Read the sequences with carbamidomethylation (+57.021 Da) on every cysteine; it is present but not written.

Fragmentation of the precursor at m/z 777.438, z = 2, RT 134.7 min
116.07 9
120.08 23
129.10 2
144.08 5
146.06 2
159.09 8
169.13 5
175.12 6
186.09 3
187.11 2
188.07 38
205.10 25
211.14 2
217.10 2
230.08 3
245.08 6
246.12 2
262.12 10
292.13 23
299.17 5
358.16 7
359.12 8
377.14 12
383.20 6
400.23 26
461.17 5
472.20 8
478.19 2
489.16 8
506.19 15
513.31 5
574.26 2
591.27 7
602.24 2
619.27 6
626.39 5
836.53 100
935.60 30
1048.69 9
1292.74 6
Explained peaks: y7 = 836.53, y8 = 935.60, y3 = 400.23, immonium F = 120.08, b4 = 506.19, b3 = 377.14, b2 = 262.12, y9 = 1048.69, b4-NH3 = 489.16, int(NDEI) = 472.20, int(NDE) = 359.12, int(DEI) = 358.16, a5 = 591.27, b5 = 619.27, y3-NH3 = 383.20, int(DE) = 245.08, y1 = 175.12, y4 = 513.31, y5 = 626.39, int(ND) = 230.08, b5-NH3 = 602.24, a4 = 478.19, int(PI) = 211.14
Proposed sequence: FNDEIVPILIPQR
Assignment confidence: secure
Other candidates: nothing close
Modified residues: none
Calculated monoisotopic mass: 1552.8613 Da
Share of listed intensity explained: 68%
Bond coverage: 9 of 12
Observed mass: 1552.861 Da

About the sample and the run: Proteins were cut into peptides with trypsin. Instrument: Q Exactive HF, HCD.